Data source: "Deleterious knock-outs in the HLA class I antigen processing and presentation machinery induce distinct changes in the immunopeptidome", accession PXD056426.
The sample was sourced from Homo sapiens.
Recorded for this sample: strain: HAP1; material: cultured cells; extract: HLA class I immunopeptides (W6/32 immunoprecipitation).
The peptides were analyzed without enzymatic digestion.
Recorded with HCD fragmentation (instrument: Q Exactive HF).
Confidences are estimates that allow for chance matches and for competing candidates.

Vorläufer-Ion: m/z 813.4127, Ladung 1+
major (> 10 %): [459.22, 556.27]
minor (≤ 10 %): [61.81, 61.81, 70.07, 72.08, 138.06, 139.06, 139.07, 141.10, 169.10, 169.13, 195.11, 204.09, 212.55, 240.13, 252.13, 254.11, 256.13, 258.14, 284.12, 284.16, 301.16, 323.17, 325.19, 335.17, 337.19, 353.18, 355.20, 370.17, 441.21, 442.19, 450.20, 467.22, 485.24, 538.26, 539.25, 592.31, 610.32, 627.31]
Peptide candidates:
* VSAPPGTNA 0.90
* EKPSGGAPA 0.05
Different peptides fit this precursor.
Formula: C34H56N10O13 | Precursor error: +3.2 ppm | Backbone bonds with an ion: 4 of 8 | Stretches of unproven order: V1-S2, P5-T7, N8-A9
Matched peaks for the first candidate: 556.27 -> y6+, 459.22 -> y5+, 538.26 -> y6-H2O+, 72.08 -> V immonium, 169.10 -> AP internal, 467.22 -> PPGTN internal, 353.18 -> SAPP internal, 252.13 -> PPG internal, 441.21 -> y5-H2O+, 141.10 -> AP-CO internal, 70.07 -> P immonium, 539.25 -> y6-NH3+, 627.31 -> y7+, 256.13 -> SAP internal, 355.20 -> b4+, 592.31 -> b7-H2O+, 323.17 -> APPG internal, 337.19 -> b4-H2O+, 610.32 -> b7+, 195.11 -> PP internal, 442.19 -> y5-NH3+, 258.14 -> b3+, 370.17 -> PGTN internal